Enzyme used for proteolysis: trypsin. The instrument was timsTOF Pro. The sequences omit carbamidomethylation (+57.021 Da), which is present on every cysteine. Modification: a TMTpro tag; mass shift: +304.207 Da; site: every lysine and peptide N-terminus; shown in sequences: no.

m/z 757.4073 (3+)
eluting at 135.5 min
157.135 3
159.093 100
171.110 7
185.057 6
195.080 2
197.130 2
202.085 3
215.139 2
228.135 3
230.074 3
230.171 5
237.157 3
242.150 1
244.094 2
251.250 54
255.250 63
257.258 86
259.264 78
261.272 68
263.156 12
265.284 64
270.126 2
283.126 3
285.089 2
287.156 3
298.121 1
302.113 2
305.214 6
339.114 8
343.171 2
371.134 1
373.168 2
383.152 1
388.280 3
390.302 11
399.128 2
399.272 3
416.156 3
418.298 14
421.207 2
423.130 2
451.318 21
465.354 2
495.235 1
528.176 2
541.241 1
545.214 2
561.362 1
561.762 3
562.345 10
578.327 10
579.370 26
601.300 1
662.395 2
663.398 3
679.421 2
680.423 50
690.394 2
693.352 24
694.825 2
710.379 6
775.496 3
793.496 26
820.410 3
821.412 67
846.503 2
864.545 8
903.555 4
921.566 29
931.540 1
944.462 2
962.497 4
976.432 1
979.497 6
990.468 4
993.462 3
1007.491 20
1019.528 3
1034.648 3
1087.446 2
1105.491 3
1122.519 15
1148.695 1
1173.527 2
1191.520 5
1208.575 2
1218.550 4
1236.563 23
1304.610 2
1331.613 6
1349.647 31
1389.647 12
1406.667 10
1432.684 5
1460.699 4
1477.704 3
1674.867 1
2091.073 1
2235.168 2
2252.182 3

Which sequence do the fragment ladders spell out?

Precursor m/z 757.4073 at 3+ works out to 2269.200 Da neutral mass.

y series (read from the C-terminus; start 19.018, water plus a proton):
y1 451.318: +432.300 = K(+304.21)
y2 579.370: +128.052 = Q
y3 680.423: +101.053 = T
y5 864.545: +184.122 = possibly A + L/I
y6 921.566: +57.021 = G
y7 1034.648: +113.082 = L/I
y8 1148.695: +114.047 = N
Gap from the last y ion to MH+: 1121.51 = a gap of unknown composition

The b series goes from the N-terminus, and its starting value is a proton (1.007):
b1 418.298: +417.291 = L/I with the terminal +304.21
b2 578.327: +160.029 = C(+57.02)
b3 693.352: +115.025 = D
b4 821.412: +128.060 = Q
b5 1007.491: +186.079 = W
b6 1122.519: +115.028 = D
b7 1236.563: +114.044 = N
b8 1349.647: +113.084 = L/I
b9 1406.667: +57.020 = G
b10 1477.704: +71.037 = A

From b 1477.704, y 680.423 and the neutral mass: 113.09 = L/I

Sequence matched: ICDQWDNLGALTQK (theoretical mass 2269.202 Da). Caveat: nothing in these steps tells L from I.

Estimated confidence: 0.99
Fragment ions: immonium W at 159.093, int LT-H2O at 197.130, int LT at 215.139, int NL at 228.135, int LGA at 242.150, int DQ at 244.094, int WD at 302.113, tag ion at 305.214, a1 at 390.302, int WDN at 416.156, b1 at 418.298, y1 at 451.318, y2-H2O at 561.362, y2-NH3 at 562.345, b2 at 578.327, y2 at 579.370, y3-NH3 at 663.398, y3 at 680.423, b3 at 693.352, y4-H2O at 775.496, b4 at 821.412, y5 at 864.545, y6-H2O at 903.555, y6 at 921.566, a5 at 979.497, b5-NH3 at 990.468, b5 at 1007.491, y7 at 1034.648, b6-NH3 at 1105.491, b6 at 1122.519, y8 at 1148.695, b7-H2O at 1218.550, b7 at 1236.563, b8 at 1349.647, b9-NH3 at 1389.647, b9 at 1406.667, b10 at 1477.704, y12-H2O at 1674.867